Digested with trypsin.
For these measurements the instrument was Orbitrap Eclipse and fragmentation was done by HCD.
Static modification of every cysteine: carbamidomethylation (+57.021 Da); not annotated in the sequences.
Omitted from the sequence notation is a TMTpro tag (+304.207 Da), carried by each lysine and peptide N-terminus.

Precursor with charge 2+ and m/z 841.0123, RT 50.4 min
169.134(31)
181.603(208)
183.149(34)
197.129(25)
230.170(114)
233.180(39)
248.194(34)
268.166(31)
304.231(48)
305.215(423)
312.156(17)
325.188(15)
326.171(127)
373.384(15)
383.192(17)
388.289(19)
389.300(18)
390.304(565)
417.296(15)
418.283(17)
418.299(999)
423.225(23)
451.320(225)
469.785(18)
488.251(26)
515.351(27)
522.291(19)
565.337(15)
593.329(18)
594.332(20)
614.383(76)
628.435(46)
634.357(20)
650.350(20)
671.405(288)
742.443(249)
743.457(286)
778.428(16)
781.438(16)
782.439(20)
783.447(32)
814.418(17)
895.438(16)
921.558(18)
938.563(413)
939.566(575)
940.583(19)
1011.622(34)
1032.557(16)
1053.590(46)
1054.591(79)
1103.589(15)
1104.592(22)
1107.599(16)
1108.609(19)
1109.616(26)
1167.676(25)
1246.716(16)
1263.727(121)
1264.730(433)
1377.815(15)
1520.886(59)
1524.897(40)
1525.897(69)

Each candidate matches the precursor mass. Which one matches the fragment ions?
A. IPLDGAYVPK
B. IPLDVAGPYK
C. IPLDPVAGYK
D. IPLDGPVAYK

Selected: C, IPLDPVAGYK. Matched b and y ions: 9 for A, 10 for B, 12 for C and 10 for D.

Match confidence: high
Peak annotations: int. PV-CO 169.13 | int. PV 197.13 | int. PVA 268.17 | intact tag 305.22 | int. DPV 312.16 | int. PVAG 325.19 | int. PLD 326.17 | int. DPVA 383.19 | a1 390.30 | b1 418.30 | int. PLDP 423.23 | y1 451.32 | y6++ 469.79 | int. PVAGY 488.25 | b2 515.35 | int. PLDPV 522.29 | int. PLDPVA 593.33 | y2 614.38 | b3 628.44 | y3 671.41 | y4 742.44 | b4 743.46 | y6 938.56 | y7 1053.59 | y9 1263.73